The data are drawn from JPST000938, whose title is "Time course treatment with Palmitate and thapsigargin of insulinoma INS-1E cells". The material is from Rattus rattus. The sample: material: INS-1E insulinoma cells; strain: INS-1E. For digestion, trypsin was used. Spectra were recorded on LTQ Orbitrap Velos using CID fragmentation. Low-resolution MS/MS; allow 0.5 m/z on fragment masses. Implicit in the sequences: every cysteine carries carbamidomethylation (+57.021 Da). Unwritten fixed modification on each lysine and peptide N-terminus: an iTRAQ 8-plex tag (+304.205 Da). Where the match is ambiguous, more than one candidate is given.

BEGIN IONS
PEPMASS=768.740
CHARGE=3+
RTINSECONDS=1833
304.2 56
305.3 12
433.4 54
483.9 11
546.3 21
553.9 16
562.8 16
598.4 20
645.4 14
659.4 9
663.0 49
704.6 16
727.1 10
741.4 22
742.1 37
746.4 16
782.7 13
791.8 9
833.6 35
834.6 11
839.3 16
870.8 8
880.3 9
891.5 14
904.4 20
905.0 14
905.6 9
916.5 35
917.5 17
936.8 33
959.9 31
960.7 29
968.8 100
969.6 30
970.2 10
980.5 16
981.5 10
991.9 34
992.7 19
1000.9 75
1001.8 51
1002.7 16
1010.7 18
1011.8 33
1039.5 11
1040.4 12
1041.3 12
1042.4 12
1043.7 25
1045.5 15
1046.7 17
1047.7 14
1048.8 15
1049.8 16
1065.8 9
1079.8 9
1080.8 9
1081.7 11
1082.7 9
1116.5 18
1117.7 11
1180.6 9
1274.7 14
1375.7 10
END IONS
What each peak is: y2 = 304.2, y3 or b1 = 433.4, b3++ = 483.9, y4 = 546.3, b6++ = 598.4, y5 = 659.4, b7++ = 663.0, y6 = 746.4, y7 = 833.6, y7 M+1 = 834.6, b11++ = 880.3, y14++ or b12++ = 936.8, y8 = 980.5, y8 M+1 = 981.5, b13++ = 1000.9, b14++ = 1065.8, y10 = 1180.6
Interpretation: QKTGTAEM(ox)SSILEER - high, 90%
Mods: oxidation on M8
Molecular formula: C82[13C]14H166N26[15N]2O34S
Bond coverage: 10 of 14
Precursor neutral mass: 2303.198 Da
Specificity: one end was not made by the enzyme